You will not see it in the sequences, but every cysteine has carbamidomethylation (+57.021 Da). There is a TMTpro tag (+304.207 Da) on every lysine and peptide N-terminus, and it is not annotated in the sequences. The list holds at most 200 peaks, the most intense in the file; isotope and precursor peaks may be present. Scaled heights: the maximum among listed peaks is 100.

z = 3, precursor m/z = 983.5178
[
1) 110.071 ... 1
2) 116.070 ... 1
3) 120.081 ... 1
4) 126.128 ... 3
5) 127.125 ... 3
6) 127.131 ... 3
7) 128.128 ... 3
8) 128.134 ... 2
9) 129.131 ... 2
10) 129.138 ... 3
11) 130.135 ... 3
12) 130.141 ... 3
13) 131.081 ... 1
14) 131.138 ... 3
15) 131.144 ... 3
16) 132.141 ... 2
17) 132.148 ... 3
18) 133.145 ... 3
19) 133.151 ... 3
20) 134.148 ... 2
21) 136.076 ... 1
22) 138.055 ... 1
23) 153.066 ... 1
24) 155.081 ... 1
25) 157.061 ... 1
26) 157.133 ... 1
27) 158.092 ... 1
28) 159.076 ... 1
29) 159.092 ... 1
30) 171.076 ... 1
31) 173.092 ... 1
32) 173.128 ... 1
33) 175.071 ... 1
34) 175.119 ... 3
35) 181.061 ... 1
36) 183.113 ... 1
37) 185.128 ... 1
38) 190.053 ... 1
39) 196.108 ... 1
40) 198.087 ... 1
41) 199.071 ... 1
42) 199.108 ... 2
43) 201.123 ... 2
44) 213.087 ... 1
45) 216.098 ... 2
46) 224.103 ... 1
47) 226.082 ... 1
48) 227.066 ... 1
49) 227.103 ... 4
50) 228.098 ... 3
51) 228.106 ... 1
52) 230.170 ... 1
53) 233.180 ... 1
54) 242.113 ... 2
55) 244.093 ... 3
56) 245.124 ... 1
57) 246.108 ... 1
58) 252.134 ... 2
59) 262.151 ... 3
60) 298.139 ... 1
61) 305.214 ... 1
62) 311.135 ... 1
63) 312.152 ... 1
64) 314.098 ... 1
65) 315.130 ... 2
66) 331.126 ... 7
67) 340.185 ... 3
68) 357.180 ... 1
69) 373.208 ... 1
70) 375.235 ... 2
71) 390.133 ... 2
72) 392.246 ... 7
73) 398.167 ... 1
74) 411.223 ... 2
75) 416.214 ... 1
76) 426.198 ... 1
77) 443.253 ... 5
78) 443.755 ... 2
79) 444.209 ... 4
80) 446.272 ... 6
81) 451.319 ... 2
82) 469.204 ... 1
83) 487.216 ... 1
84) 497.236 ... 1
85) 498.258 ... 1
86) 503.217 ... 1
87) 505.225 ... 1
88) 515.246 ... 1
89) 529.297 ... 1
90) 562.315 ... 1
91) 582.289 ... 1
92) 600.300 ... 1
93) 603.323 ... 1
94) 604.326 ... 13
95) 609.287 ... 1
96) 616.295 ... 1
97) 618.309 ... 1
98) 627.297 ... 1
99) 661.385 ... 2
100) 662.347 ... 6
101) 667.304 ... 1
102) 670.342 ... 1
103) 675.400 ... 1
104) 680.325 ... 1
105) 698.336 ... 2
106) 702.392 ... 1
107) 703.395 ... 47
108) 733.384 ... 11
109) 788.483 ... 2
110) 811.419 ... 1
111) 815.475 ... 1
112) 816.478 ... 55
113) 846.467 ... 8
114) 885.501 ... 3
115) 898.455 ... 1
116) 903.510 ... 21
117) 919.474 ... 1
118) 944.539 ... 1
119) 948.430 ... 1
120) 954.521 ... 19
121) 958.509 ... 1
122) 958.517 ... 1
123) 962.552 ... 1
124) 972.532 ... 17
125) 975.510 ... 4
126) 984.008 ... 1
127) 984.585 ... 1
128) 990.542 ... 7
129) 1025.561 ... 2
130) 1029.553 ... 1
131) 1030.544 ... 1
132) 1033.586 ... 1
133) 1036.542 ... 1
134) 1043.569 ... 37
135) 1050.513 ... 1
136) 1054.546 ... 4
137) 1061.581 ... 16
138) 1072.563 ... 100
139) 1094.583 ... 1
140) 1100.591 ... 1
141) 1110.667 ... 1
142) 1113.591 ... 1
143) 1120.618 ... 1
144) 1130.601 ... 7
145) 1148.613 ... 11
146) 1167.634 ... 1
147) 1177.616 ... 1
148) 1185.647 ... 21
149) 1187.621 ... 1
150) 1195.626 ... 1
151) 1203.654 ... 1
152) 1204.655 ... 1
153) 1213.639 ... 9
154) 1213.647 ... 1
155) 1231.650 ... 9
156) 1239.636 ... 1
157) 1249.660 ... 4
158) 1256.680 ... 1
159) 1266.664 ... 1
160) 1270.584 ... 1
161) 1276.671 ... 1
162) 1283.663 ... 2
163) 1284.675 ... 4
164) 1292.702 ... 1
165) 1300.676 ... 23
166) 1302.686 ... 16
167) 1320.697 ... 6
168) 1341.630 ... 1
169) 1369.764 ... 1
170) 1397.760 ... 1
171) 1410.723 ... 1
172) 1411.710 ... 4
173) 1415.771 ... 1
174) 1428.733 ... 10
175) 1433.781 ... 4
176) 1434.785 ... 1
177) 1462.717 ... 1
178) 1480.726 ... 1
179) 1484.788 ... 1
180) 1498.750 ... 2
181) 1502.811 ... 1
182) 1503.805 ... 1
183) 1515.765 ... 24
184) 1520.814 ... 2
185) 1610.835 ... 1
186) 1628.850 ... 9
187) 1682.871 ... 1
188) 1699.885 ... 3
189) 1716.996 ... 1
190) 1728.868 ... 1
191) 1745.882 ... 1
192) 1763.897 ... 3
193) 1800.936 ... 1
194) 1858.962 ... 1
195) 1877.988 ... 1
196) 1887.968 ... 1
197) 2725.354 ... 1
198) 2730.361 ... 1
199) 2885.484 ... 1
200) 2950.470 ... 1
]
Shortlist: {"SPDVISSASTALSQDIPEIASEALSR": "firm, 99%"}
Mods: only the fixed ones | Precursor mass error: +0.2 ppm | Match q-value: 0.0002 | Observed mass: 2947.532 Da
Identified fragments: 126.13 reporter, 127.13 reporter, 127.13 reporter, 128.13 reporter, 128.13 reporter, 129.13 reporter, 129.14 reporter, 130.14 reporter, 130.14 reporter, 131.08 int(SA-CO), 131.14 reporter, 131.14 reporter, 132.14 reporter, 132.15 reporter, 133.15 reporter, 133.15 reporter, 134.15 reporter, 155.08 int(TA-H2O), 157.06 int(SS-H2O), 157.13 int(AL-CO), 158.09 y1-NH3, 159.08 int(SA), 173.09 int(TA), 173.13 int(IS-CO), 175.07 int(SS), 175.12 y1, 183.11 int(IS-H2O), 185.13 int(AL), 198.09 int(SQ-H2O), 199.11 int(PE-CO), 201.12 int(IS), 213.09 int(PD), 216.10 int(SQ), 227.10 int(PE), 228.10 int(SSA-H2O), 228.11 int(PE) 13C, 244.09 int(QD), 245.12 y2-NH3, 246.11 int(SSA), 262.15 y2, 305.21 tag ion, 331.13 int(SQD), 340.19 int(IPE), 357.18 int(QDI), 373.21 int(STAL), 375.24 y3, 392.25 b1, 411.22 int(PEIA), 444.21 int(LSQD), 446.27 y4, 498.26 int(PEIAS), 604.33 b3, 627.30 int(PEIASE), 662.35 y6, 675.40 a4, 703.40 b4, 733.38 y7, 788.48 a5, 816.48 b5, 846.47 y8, 885.50 b6-H2O, 903.51 b6, 962.55 a7, 972.53 b7-H2O, 975.51 y9, 990.54 b7, 1033.59 a8, 1043.57 b8-H2O, 1054.55 y10-H2O, 1061.58 b8, 1072.56 y10, 1120.62 a9, 1130.60 b9-H2O, 1148.61 b9, 1167.63 y11-H2O, 1185.65 y11, 1231.65 b10-H2O, 1249.66 b10, 1292.70 a11, 1300.68 y12, 1302.69 b11-H2O, 1320.70 b11, 1410.72 y13-H2O, 1411.71 y13-NH3, 1415.77 b12-H2O, 1428.73 y13, 1433.78 b12, 1434.79 b12 13C, 1498.75 y14-NH3, 1502.81 b13-H2O, 1503.81 b13-H2O 13C, 1515.77 y14, 1520.81 b13, 1610.84 y15-H2O, 1628.85 y15, 1682.87 y16-NH3, 1699.89 y16, 1745.88 b15-H2O, 1763.90 b15, 1800.94 y17, 1858.96 b16-H2O, 1887.97 y18

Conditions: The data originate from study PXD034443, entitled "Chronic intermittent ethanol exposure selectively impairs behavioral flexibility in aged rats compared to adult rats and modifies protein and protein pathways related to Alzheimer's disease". Origin (species): Rattus norvegicus. Sample conditions: material: hippocampus; time: young adult (8 weeks old at start); tmt mix: ethanol gavage and water gavage rats; fraction: 22. The protease used was trypsin. What were the spectra measured on? Q Exactive HF.